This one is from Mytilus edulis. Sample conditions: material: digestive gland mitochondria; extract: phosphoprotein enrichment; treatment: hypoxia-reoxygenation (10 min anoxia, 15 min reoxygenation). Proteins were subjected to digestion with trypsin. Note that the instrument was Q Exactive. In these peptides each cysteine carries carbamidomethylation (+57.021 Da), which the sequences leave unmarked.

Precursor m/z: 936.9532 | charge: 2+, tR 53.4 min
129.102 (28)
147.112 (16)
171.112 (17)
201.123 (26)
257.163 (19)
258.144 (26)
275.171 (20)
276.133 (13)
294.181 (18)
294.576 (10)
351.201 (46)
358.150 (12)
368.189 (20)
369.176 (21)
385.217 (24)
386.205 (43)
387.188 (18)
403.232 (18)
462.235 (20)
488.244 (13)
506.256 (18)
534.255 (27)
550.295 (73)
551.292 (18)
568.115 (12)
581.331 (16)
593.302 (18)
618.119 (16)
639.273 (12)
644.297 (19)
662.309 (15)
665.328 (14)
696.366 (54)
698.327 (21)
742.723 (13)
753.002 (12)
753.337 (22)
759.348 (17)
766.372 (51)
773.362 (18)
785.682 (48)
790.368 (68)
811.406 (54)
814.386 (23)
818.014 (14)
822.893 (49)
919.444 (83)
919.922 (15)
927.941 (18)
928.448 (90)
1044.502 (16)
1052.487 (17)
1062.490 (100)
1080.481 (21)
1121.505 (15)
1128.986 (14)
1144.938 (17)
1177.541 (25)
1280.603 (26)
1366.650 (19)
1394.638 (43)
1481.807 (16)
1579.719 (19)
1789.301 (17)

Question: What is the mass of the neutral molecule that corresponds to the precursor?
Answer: 1871.892 Da, calculated as (m/z − 1.00728) × 2.

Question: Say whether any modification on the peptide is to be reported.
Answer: None to report.

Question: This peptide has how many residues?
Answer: Residue count: 16.

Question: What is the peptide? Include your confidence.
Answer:
1) EVPVRDHNDFANQGFK: 99%

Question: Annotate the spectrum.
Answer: 129.102 [y1-18], 147.112 [y1], 201.123 [a2], 294.181 [y2], 351.201 [y3], 462.235 [y4-17], 581.331 [b5], 593.302 [y5], 696.366 [b6], 753.337 [b13-17(2+)], 790.368 [b14(2+)], 811.406 [y7], 814.386 [y14-17(2+)], 822.893 [y14(2+)], 927.941 [parent-18(2+)], 1062.490 [b9], 1177.541 [y10], 1280.603 [b11], 1366.650 [a12], 1394.638 [b12], 1579.719 [b14]

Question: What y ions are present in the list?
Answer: y1, y2, y3, y5, y7, y10 and y14.

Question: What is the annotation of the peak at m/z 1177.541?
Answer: At m/z 1177.541 the ion is y10, which denotes the last 10 residues (HNDFANQGFK), charge 1+.

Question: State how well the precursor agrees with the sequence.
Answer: theoretical_mz=936.9530; error=+0.2 ppm.